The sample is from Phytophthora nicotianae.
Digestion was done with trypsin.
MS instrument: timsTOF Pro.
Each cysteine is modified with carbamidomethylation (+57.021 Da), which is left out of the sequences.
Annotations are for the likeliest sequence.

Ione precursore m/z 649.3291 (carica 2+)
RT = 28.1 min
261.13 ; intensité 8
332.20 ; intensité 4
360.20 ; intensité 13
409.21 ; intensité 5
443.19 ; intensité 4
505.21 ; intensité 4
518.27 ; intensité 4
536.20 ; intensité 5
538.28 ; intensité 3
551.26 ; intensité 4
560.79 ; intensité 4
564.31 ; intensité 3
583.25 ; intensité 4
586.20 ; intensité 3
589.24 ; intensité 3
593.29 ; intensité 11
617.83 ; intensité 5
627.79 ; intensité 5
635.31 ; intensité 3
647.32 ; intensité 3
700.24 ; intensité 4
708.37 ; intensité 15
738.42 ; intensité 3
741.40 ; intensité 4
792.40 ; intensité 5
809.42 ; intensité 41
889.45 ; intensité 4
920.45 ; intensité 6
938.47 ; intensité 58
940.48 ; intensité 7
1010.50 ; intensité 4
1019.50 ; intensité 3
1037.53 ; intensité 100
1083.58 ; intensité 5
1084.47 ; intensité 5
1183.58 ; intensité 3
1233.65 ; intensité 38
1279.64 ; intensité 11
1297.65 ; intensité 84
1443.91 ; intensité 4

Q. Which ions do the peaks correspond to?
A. 409.21 -> y3 +SFR, 708.37 -> y6 +GLE, 809.42 -> y7 +T, 938.47 -> y8 +E, 1037.53 -> y9 +V, 261.13 -> b2 +LM(ox), 360.20 -> b3 +V, 647.32 -> b6 +ETG, 889.45 -> b8 +LE, 792.40 -> y7-NH3, 920.45 -> y8-H2O, 1019.50 -> y9-H2O, 332.20 -> a3

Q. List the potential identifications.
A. {"LM(ox)VETGLESFR": "99%"}

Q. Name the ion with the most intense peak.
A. The ion y9 accounts for m/z 1037.53: the last 9 residues (VETGLESFR), charge 1+.